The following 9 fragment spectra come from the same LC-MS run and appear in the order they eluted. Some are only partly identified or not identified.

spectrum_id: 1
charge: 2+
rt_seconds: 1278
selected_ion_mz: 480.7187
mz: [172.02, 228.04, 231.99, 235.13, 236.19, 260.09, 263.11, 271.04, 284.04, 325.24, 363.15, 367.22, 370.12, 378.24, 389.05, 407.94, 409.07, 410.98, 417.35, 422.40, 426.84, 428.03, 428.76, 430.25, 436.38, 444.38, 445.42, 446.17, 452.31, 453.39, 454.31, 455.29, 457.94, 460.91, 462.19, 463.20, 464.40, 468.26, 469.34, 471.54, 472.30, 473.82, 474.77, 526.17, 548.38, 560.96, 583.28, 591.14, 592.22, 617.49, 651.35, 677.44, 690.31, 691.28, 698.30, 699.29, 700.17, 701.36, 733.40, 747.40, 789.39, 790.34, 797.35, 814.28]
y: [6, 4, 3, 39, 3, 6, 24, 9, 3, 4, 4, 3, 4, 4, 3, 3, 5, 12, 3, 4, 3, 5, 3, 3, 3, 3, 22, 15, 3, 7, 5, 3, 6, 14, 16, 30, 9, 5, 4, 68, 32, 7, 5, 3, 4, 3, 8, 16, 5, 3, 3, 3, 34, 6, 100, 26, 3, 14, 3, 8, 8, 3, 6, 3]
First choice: YVDGSEYK
How sure: high, 90%
Peaks accounted for: 698.30 -> y6 | 471.54 -> parent-H2O²⁺ | 235.13 -> a2 | 699.29 -> y6 iso1 | 263.11 -> b2 | 583.28 -> y5 | 797.35 -> y7 | 378.24 -> b3 | 814.28 -> b7 | 651.35 -> b6 | 526.17 -> y4

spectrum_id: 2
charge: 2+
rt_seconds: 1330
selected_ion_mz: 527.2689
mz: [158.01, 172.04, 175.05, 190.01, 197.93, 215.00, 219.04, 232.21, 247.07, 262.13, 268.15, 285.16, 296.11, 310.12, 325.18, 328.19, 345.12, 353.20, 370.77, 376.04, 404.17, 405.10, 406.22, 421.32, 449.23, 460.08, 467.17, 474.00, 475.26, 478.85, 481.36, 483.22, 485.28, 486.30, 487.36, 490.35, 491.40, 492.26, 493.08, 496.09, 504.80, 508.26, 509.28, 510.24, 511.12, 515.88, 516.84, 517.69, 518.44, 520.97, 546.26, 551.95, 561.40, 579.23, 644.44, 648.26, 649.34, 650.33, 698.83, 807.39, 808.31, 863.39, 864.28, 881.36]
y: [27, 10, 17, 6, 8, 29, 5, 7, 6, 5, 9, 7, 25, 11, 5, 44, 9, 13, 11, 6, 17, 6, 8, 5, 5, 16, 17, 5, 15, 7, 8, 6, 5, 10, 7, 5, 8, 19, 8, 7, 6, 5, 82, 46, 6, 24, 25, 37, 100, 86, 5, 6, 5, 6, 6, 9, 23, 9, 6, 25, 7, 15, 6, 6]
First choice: VFSSSAAAASR
How sure: high, 85%
Peaks accounted for: 518.44 -> parent-H2O²⁺ | 158.01 -> y1-NH3 | 807.39 -> y9 | 404.17 -> y4 | 175.05 -> y1 | 475.26 -> y5 | 808.31 -> y9 iso1 | 405.10 -> y4 iso1 | 579.23 -> b6 | 247.07 -> b2 | 490.35 -> b5-H2O | 508.26 -> b5 | 546.26 -> y6 | 262.13 -> y2 | 219.04 -> a2 | 421.32 -> b4

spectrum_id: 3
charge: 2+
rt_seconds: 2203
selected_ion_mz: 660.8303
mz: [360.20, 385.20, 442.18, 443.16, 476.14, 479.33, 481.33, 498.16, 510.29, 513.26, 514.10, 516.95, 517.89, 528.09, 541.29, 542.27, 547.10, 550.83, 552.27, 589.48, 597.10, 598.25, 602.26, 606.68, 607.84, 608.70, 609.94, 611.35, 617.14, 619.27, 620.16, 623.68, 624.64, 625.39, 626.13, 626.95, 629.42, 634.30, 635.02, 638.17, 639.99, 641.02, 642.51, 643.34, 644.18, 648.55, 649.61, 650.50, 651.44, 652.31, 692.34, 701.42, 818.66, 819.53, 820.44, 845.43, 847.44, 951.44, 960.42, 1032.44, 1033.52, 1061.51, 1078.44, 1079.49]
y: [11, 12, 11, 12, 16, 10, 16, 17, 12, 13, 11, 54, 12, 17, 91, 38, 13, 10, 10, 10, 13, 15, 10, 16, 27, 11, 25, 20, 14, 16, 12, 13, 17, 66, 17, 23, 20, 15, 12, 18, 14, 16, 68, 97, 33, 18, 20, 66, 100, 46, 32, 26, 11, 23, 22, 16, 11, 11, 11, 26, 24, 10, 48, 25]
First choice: IEGSEISESEIK
How sure: very low, 35%
Peaks accounted for: 651.44 -> parent-H2O²⁺ | 1078.44 -> y10 | 692.34 -> y6 | 1079.49 -> y10 iso1 | 629.42 -> b6 | 611.35 -> b6-H2O | 498.16 -> b5-H2O | 845.43 -> b8 | 476.14 -> y4 | 1061.51 -> b10 or y10-NH3

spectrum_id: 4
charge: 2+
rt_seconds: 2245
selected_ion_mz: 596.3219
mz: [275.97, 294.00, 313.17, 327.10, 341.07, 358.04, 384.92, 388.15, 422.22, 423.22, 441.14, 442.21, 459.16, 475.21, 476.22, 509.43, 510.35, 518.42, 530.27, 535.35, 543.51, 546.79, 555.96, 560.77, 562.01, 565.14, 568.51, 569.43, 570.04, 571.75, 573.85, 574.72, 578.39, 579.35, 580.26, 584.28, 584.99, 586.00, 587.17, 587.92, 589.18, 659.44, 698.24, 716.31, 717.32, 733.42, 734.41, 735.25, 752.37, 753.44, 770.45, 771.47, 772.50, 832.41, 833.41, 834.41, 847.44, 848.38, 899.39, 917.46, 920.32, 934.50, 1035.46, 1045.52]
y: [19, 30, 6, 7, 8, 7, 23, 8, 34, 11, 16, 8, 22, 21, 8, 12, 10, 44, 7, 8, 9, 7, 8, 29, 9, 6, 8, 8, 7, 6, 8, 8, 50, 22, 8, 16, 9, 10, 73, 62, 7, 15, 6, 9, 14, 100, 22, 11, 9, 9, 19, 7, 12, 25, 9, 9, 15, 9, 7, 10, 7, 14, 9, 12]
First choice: GVTSNPTIFQK
How sure: very high, 99%
Peaks accounted for: 733.42 -> y6 | 587.17 -> parent-H2O²⁺ | 518.42 -> y9²⁺ | 422.22 -> y3 | 734.41 -> y6 iso1 | 459.16 -> b5 | 770.45 -> b8 | 441.14 -> b5-H2O | 847.44 -> y7 | 934.50 -> y8 | 1045.52 -> b10 | 423.22 -> y3 iso1 | 917.46 -> b9 | 1035.46 -> y9 | 753.44 -> b8-NH3 | 752.37 -> b8-H2O | 848.38 -> y7 iso1 | 535.35 -> y4 | 899.39 -> b9-H2O | 327.10 -> b4-H2O | 771.47 -> b8 iso1

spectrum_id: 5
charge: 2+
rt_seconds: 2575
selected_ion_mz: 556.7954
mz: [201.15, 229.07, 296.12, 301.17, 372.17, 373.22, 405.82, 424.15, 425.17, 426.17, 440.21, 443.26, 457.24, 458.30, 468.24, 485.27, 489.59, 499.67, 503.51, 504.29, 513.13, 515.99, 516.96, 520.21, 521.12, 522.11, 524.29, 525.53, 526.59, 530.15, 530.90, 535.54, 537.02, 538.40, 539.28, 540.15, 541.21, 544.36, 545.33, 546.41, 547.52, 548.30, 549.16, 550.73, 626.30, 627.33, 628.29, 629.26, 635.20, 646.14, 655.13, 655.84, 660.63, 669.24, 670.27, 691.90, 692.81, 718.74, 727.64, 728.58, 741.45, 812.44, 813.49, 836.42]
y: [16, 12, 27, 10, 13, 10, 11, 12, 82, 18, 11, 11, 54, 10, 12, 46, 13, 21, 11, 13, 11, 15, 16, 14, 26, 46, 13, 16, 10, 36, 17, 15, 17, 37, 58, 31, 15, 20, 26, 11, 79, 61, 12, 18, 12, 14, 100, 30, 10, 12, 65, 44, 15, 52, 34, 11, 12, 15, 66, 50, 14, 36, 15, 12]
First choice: WNALPVEQR
How sure: low, 60%
Peaks accounted for: 628.29 -> y5 | 547.52 -> parent-H2O²⁺ | 485.27 -> b4 | 812.44 -> y7 | 629.26 -> y5 iso1 | 813.49 -> y7 iso1 | 741.45 -> y6 | 372.17 -> b3 | 468.24 -> b4-NH3 | 301.17 -> b2

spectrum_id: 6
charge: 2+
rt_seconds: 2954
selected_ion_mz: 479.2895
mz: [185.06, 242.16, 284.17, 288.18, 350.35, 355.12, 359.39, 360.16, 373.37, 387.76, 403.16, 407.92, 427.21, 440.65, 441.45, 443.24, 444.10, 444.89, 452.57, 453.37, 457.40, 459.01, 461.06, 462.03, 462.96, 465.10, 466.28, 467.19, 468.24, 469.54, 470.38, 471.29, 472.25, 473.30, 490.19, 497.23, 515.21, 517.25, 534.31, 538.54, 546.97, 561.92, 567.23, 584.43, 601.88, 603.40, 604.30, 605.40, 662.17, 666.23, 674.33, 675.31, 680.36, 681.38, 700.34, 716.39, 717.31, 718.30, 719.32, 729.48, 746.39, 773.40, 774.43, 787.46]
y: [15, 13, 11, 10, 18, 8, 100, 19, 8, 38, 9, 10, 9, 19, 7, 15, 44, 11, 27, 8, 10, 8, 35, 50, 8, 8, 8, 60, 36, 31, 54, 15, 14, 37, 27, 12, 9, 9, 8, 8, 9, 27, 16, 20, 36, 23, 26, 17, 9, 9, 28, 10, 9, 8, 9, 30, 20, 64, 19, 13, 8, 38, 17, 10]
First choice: IAVALSDLR
How sure: high, 90%
Peaks accounted for: 470.38 -> parent-H2O²⁺ | 773.40 -> y7 | 674.33 -> y6 | 490.19 -> y4 | 603.40 -> y5 | 774.43 -> y7 iso1 | 185.06 -> b2 | 284.17 -> b3 | 288.18 -> y2 | 675.31 -> y6 iso1 | 403.16 -> y3 | 355.12 -> b4

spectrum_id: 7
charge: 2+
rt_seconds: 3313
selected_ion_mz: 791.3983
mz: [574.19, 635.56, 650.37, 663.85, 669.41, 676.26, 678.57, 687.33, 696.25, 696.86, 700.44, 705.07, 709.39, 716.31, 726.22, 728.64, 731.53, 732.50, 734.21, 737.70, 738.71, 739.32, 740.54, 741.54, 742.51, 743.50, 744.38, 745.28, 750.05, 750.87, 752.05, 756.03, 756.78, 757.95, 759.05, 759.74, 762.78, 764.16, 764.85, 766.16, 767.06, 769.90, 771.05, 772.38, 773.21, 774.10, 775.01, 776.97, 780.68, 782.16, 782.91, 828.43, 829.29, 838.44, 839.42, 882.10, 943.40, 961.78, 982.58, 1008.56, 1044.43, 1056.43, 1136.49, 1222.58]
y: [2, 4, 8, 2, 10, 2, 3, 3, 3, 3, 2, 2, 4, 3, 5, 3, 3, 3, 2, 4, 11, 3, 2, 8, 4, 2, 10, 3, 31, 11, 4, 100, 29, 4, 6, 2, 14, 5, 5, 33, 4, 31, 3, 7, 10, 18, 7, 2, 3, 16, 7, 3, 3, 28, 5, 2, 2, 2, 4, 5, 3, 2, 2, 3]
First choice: LC[+57.0215]TAQGIPFAYGAGR
How sure: very low, 25%
Peaks accounted for: 838.44 -> y8 | 744.38 -> b7 | 741.54 -> y7 | 1008.56 -> y10 | 839.42 -> y8 iso1 | 742.51 -> y7 iso1 | 745.28 -> b7 iso1 | 1222.58 -> b11 | 574.19 -> b5

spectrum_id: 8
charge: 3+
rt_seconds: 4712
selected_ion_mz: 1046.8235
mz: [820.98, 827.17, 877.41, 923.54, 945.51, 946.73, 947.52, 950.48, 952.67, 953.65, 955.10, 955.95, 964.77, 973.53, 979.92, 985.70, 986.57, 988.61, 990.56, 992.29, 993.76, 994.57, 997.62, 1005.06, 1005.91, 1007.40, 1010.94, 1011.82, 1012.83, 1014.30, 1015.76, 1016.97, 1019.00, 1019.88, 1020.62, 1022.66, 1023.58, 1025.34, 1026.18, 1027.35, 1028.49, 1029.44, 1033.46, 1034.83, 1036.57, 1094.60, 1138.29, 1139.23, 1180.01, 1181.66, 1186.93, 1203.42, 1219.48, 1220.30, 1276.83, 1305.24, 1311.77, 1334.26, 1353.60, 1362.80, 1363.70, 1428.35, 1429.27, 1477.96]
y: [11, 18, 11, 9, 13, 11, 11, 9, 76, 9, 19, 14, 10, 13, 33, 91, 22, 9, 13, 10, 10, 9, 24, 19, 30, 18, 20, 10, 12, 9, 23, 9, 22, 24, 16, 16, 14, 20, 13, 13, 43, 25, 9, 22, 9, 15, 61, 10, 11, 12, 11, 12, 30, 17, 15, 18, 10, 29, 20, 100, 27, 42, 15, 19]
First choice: AIVMGDNYSDDGFDLESLQLHEGDVLTGK
How sure: high, 90%
Peaks accounted for: 1362.80 -> y25²⁺ | 985.70 -> y27³⁺ | 952.67 -> y26³⁺ | 1138.29 -> y21²⁺ | 1428.35 -> y26²⁺ | 979.92 -> y18²⁺ | 1219.48 -> y22²⁺ | 1334.26 -> y24²⁺ | 1477.96 -> y27²⁺ | 1094.60 -> y20²⁺ | 1276.83 -> y23²⁺ | 877.41 -> y16²⁺ | 1311.77 -> b24²⁺

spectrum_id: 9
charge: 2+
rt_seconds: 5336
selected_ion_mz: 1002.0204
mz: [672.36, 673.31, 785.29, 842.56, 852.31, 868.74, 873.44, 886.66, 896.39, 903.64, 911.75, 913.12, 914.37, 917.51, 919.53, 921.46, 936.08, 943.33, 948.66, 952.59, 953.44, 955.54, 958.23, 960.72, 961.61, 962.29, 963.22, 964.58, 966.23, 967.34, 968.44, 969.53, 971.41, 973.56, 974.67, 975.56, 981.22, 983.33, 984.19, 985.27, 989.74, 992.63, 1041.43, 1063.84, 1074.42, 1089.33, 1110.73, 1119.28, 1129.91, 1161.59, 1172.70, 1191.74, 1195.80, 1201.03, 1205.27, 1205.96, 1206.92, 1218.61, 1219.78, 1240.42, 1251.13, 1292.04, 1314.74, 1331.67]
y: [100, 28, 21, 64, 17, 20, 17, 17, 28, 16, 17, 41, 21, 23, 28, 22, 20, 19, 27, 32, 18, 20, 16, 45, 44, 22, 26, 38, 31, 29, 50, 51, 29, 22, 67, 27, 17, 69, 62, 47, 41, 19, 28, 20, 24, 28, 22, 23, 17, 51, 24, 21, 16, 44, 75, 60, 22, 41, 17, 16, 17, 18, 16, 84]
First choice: NFLLETLEEELPEGTIR
How sure: low, 50%
Peaks accounted for: 672.36 -> y6 | 1331.67 -> b11 | 1218.61 -> b10 | 673.31 -> y6 iso1 | 1172.70 -> y10 | 785.29 -> y7 | 1219.78 -> b10 iso1 | 1314.74 -> b11-NH3

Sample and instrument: The digest was prepared with trypsin. Ion dissociation was performed by CID. Fragment masses are of low resolution, good to about 0.5 m/z.